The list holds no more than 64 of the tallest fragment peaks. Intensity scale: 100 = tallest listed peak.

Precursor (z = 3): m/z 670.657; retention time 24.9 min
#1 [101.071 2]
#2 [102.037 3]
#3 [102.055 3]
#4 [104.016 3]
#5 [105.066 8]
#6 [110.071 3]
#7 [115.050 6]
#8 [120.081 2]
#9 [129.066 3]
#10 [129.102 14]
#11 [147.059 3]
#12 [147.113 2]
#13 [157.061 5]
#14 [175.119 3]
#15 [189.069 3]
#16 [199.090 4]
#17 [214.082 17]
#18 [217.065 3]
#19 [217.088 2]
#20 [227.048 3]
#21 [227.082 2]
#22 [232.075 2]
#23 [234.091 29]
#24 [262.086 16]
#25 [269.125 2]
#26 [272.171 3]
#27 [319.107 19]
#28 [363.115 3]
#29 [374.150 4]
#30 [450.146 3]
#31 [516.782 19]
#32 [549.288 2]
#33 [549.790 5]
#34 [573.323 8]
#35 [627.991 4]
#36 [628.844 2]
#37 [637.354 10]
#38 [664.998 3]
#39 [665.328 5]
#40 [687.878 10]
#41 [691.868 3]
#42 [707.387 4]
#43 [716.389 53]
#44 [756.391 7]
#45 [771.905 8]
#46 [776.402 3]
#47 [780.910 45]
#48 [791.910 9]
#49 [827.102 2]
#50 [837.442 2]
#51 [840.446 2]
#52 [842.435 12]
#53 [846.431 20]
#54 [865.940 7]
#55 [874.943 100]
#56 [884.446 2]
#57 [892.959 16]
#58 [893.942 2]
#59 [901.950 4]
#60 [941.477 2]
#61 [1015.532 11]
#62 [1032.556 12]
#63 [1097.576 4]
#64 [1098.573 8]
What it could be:
- SC[Propionamide]GMEGTQLPSTTAFRPR (prob. 0.75)
- another sequence or form (prob. 0.25)
Precursor neutral mass: 2008.949 Da
Interpreted peaks:
#1 [101.071 2] Q immonium
#2 [102.037 3] unknown
#3 [102.055 3] E immonium
#4 [104.016 3] unknown
#5 [105.066 8] unknown
#6 [110.071 3] unknown
#7 [115.050 6] unknown
#8 [120.081 2] F immonium
#9 [129.066 3] unknown
#10 [129.102 14] unknown
#11 [147.059 3] unknown
#12 [147.113 2] unknown
#13 [157.061 5] unknown
#14 [175.119 3] y1+
#15 [189.069 3] internal-GM
#16 [199.090 4] unknown
#17 [214.082 17] unknown
#18 [217.065 3] unknown
#19 [217.088 2] unknown
#20 [227.048 3] unknown
#21 [227.082 2] unknown
#22 [232.075 2] internal-C[Propionamide]G
#23 [234.091 29] a2+
#24 [262.086 16] b2+
#25 [269.125 2] unknown
#26 [272.171 3] y2+
#27 [319.107 19] b3+
#28 [363.115 3] internal-C[Propionamide]GM
#29 [374.150 4] unknown
#30 [450.146 3] b4+
#31 [516.782 19] y9++
#32 [549.288 2] unknown
#33 [549.790 5] unknown
#34 [573.323 8] y10++
#35 [627.991 4] unknown
#36 [628.844 2] y11-NH3++
#37 [637.354 10] y11++
#38 [664.998 3] unknown
#39 [665.328 5] unknown
#40 [687.878 10] y12++
#41 [691.868 3] unknown
#42 [707.387 4] y13-H2O++
#43 [716.389 53] y13++
#44 [756.391 7] unknown
#45 [771.905 8] y14-H2O++
#46 [776.402 3] unknown
#47 [780.910 45] y14++
#48 [791.910 9] unknown
#49 [827.102 2] unknown
#50 [837.442 2] unknown
#51 [840.446 2] unknown
#52 [842.435 12] unknown
#53 [846.431 20] y15++
#54 [865.940 7] y16-H2O++
#55 [874.943 100] y16++
#56 [884.446 2] unknown
#57 [892.959 16] unknown
#58 [893.942 2] unknown
#59 [901.950 4] unknown
#60 [941.477 2] unknown
#61 [1015.532 11] y9-NH3+
#62 [1032.556 12] y9+
#63 [1097.576 4] unknown
#64 [1098.573 8] unknown

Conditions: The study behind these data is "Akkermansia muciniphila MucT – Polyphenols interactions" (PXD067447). Origin (species): Akkermansia muciniphila ATCC BAA-835. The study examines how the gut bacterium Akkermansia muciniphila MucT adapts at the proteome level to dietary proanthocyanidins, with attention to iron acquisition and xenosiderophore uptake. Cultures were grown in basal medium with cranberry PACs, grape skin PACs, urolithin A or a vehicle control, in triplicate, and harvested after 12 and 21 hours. The sample: strain: MucT (ATCC BAA-835); material: cells; medium: basal medium; treatment: vehicle control; time: 12 h. Protease used: trypsin. MS2 spectra: HCD, acquired on Orbitrap Exploris 480.